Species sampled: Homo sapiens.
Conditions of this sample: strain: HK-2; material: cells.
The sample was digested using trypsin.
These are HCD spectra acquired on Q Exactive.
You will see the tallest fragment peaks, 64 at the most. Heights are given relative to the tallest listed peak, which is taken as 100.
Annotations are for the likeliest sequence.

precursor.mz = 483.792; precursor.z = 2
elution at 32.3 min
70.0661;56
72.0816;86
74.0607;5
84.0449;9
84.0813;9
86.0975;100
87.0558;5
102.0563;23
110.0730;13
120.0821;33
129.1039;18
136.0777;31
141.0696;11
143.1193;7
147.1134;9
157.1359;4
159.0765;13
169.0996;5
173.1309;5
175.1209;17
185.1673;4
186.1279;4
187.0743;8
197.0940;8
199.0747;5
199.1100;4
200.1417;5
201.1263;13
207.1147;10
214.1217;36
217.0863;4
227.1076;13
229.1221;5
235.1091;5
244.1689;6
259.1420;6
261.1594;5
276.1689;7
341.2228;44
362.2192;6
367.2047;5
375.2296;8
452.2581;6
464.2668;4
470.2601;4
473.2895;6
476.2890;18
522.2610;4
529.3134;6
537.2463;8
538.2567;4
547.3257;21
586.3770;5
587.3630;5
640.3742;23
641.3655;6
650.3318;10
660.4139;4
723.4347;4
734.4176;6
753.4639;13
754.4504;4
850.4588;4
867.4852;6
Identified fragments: P immonium (70.0661); V immonium (72.0816); E-H2O immonium (84.0449); K-NH3 immonium (84.0813); L/I immonium (86.0975); N immonium (87.0558); E immonium (102.0563); y1-H2O (129.1039); y1 (147.1134); a2 (186.1279); b2-NH3 (197.0940); int EP-CO (199.1100); b2 (214.1217); int EP (227.1076); y2 (244.1689); y3 (341.2228); b4-NH3 (367.2047); y4-H2O (452.2581); y4 (470.2601); y6 (640.3742); y7 (753.4639); y8-NH3 (850.4588); y8 (867.4852)
Best candidate: VNLGIEPPK (prob. 0.99)
Chemical formula: C44H75N11O13 | Theoretical neutral mass: 965.5546 Da | Share of listed intensity explained: 58% | Cleavages seen: 7 of 8 | Observed mass: 965.569 Da